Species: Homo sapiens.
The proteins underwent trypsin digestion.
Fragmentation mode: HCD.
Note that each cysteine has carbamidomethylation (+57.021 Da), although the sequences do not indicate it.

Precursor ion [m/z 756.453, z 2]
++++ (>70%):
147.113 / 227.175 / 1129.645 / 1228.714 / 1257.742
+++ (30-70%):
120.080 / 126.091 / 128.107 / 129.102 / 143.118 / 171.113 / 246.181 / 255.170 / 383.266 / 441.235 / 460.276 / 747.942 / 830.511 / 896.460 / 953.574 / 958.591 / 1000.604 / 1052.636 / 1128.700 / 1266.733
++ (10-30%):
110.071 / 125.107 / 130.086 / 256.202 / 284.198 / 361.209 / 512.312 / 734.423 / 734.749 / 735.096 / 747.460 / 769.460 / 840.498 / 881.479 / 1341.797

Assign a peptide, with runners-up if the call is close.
{"(+42.01)-KLVEGLSALVVDVK": "almost certain"}

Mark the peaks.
{"1228.71": "y12", "1129.65": "y11", "147.11": "y1", "1000.60": "y10", "171.11": "b1", "747.94": "prec-NH3++", "246.18": "y2", "383.27": "b3", "129.10": "y1-H2O", "953.57": "b9", "1052.64": "b10", "1266.73": "b12", "143.12": "a1", "460.28": "y4", "1341.80": "y13", "130.09": "y1-NH3", "256.20": "a2", "512.31": "b4", "361.21": "y3", "747.46": "prec-H2O++", "284.20": "b2"}

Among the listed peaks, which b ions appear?
b1, b2, b3, b4, b9, b10 and b12.

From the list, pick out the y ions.
y1, y2, y3, y4, y10, y11, y12 and y13.

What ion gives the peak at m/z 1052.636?
The signal at m/z 1052.636 corresponds to b10, namely the first 10 residues (KLVEGLSALV), charge 1+.

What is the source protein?
Thymidine phosphorylase (TYMP, P19971), residues 222 to 235.